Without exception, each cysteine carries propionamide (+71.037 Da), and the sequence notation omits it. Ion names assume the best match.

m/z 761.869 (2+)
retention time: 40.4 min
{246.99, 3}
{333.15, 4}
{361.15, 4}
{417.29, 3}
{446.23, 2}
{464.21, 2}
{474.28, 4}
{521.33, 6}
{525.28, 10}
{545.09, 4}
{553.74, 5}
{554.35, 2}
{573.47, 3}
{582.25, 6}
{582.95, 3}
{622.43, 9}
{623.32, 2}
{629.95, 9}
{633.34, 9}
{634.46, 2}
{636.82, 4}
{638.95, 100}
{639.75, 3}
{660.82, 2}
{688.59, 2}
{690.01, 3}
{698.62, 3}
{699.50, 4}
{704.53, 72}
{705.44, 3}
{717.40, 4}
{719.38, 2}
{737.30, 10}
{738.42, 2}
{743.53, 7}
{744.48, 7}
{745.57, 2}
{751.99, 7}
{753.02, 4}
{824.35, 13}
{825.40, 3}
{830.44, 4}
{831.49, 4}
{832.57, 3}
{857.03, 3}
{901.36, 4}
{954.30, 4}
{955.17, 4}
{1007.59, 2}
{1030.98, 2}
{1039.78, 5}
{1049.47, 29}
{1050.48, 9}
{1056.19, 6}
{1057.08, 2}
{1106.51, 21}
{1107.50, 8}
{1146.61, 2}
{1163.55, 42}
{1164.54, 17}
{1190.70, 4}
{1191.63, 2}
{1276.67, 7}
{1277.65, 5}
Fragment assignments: {"y3": 333.15, "b4": 417.29, "y4": 464.21, "b5": 474.28, "y5": 521.33, "y10 2+": 525.28, "y11 2+": 553.74, "y12 2+": 582.25, "y6": 622.43, "y6 M+1": 623.32, "y13-H2O 2+": 629.95, "y13 2+": 638.95, "b7": 699.50, "y7-H2O": 719.38, "y7": 737.30, "y7 M+1": 738.42, "y8": 824.35, "y8 M+1": 825.40, "b9": 901.36, "y10": 1049.47, "y10 M+1": 1050.48, "y11": 1106.51, "y11 M+1": 1107.50, "y12": 1163.55, "y12 M+1": 1164.54, "b12": 1190.70, "b12 M+1": 1191.63, "y13": 1276.67, "y13 M+1": 1277.65}
Candidate peptides:
#1 FVIGGPQSDTGMTGR [99%]
Calculated mass: 1521.7246 Da
Matched intensity: 63%
Backbone bonds with an ion: 10 of 14
Measured neutral mass: 1521.723 Da
Order not shown by the fragments: F1-V2, P6-Q7, T13-R15

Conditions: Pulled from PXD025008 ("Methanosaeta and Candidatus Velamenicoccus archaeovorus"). Conditions of this sample: run type: fraction series; organism: Methanosaeta and Candidatus Velamenicoccus archaeovorus (enrichment culture); material: cells; medium: methanogenic medium with limonene as carbon source; extract: 10 000 S pellet (10kS cells); fraction: gel slice 04. Protein digestion was performed with trypsin. For these measurements the instrument was LTQ Orbitrap Velos and fragmentation was done by CID. Fragment m/z values are accurate only to about 0.5.